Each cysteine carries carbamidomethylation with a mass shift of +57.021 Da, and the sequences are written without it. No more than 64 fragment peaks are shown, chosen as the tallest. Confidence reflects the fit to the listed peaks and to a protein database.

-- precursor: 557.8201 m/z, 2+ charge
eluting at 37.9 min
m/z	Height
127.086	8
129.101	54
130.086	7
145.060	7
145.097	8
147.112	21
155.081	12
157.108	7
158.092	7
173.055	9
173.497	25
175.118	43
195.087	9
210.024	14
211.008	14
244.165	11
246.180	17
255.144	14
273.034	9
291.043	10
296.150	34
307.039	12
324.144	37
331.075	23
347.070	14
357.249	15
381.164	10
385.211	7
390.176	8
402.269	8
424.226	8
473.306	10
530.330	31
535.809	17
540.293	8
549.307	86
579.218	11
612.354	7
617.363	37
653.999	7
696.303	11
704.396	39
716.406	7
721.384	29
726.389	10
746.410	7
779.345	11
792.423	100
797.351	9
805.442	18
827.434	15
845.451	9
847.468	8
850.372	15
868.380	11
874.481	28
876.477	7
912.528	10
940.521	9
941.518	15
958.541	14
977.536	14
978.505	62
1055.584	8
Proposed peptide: RLENVNTLR (99%)
Modifications: none | Chemical formula: C46H83N17O15 | Calculated mass: 1113.6255 Da | Mass error: +0.2 ppm | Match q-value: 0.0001 | Organism: Mus musculus
Annotated peaks: {"175.118": "y1", "716.406": "y6", "845.451": "y7", "958.541": "y8", "612.354": "b5", "726.389": "b6", "827.434": "b7", "940.521": "b8", "157.108": "y1-H2O", "158.092": "y1-NH3", "941.518": "y8-NH3", "912.528": "a8", "549.307": "parent-NH3++"}

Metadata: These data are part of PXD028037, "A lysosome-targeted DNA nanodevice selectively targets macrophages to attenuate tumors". organism=Mus musculus. The study asks why tumor-associated macrophages cross-present antigens poorly, linking this to hyperactive lysosomal cysteine protease activity, and tests a lysosome-targeted DNA nanodevice (E64-DNA) that inhibits these proteases in mouse tumor models. Proteomics compared whole-cell lysates of M1 and M2 bone marrow-derived macrophages and sorted M1-like and M2-like tumor-associated macrophages. Digestion protease: trypsin. Instrument and fragmentation method: Orbitrap Fusion Lumos, HCD.